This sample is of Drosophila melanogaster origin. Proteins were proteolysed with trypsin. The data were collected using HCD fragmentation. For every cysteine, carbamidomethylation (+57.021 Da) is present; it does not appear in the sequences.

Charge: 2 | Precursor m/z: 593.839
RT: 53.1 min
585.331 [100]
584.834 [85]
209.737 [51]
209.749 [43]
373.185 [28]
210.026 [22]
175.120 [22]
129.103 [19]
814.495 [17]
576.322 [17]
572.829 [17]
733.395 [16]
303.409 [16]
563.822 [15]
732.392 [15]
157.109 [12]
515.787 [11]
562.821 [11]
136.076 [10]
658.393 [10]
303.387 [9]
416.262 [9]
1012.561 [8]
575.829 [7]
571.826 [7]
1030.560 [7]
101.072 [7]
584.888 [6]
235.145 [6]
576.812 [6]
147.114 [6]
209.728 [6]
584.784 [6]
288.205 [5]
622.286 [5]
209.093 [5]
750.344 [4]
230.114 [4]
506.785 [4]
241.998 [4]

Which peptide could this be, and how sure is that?
RTDRLEQLR
Confidence in the match: 0.99

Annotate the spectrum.
imm. Q = 101.07, y(1)-H2O = 157.11, y(1) = 175.12, y(2) = 288.21, b(3) = 373.19, y(3) = 416.26, b(8)^2+ = 506.79, y(8)^2+ = 515.79, p-H2O^2+ = 584.83, p-NH3^2+ = 585.33, y(5) = 658.39, y(6) = 814.50, b(8) = 1012.56

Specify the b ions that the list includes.
b3 and b8.

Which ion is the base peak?
The ion observed at m/z 585.331 is p-NH3^2+. It represents the whole peptide after loss of ammonia.

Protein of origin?
SD06635p (CG10962, Q95R56), residues 39 to 47 (shared; other genes: 1).

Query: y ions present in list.
y1, y2, y3, y5, y6 and y8.